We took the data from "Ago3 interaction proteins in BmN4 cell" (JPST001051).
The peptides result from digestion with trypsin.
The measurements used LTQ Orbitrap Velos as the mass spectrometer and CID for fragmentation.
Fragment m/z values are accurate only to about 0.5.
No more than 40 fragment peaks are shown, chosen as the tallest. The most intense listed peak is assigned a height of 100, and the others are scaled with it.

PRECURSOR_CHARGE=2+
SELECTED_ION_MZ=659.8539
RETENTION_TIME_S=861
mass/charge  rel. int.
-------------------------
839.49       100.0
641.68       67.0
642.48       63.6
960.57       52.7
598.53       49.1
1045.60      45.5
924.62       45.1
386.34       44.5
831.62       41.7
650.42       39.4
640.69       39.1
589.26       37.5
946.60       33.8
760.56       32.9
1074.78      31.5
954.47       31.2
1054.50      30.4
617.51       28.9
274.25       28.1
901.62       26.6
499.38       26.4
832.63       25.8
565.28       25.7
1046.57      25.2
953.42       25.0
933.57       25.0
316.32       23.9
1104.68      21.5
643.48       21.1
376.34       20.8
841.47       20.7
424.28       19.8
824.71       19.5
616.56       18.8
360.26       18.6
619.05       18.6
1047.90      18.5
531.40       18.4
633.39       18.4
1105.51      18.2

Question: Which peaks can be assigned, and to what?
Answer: {"b2": 274.25, "y3": 386.34, "y4": 499.38, "y5": 598.53, "b5-NH3": 633.39, "b5": 650.42, "b8": 933.57, "y8": 946.60, "y9": 1045.60, "y9 isotope": 1046.57}

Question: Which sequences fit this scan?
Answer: IC(cam)VYNAVINPR
Confidence in the match: confident, 98%

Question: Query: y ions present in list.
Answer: y3, y4, y5, y8 and y9.

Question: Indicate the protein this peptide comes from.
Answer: Exonuclease domain-containing protein (A0A8R1WJG4), residues 35 to 45; number of other genes with the same peptide: 1.

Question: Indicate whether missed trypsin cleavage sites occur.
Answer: No.